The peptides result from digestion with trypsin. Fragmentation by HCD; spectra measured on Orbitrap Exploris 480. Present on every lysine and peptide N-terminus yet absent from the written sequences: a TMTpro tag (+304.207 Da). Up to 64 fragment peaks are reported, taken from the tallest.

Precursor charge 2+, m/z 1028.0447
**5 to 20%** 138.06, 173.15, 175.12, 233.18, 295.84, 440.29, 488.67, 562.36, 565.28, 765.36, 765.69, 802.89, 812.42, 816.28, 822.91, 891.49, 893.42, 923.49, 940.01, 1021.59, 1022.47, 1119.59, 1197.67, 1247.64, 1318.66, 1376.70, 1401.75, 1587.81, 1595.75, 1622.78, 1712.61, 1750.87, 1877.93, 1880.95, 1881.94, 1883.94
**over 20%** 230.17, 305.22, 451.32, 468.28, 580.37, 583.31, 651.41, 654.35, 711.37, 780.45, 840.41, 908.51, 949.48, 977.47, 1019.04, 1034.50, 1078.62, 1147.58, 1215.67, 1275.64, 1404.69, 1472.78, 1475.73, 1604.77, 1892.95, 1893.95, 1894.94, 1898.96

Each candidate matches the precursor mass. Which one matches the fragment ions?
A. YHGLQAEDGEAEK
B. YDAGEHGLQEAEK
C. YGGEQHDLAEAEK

Option B. Matched ions (b and y): 11 for A, 24 for B and 12 for C.

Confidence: 99%
Fragment assignments: cleaved tag (305.22) | a1 (440.29) | y1 (451.32) | b1 (468.28) | y2-H2O (562.36) | y2 (580.37) | b2 (583.31) | y3 (651.41) | b3 (654.35) | b4 (711.37) | y4 (780.45) | b12²⁺ (802.89) | a5 (812.42) | b5 (840.41) | y5-NH3 (891.49) | y5 (908.51) | a6 (949.48) | b6 (977.47) | precursor-H2O²⁺ (1019.04) | y6 (1021.59) | b7 (1034.50) | y7 (1078.62) | a8 (1119.59) | b8 (1147.58) | y8-H2O (1197.67) | y8 (1215.67) | a9 (1247.64) | b9 (1275.64) | y10 (1401.75) | b10 (1404.69) | y11 (1472.78) | b11 (1475.73) | y12 (1587.81) | b12 (1604.77)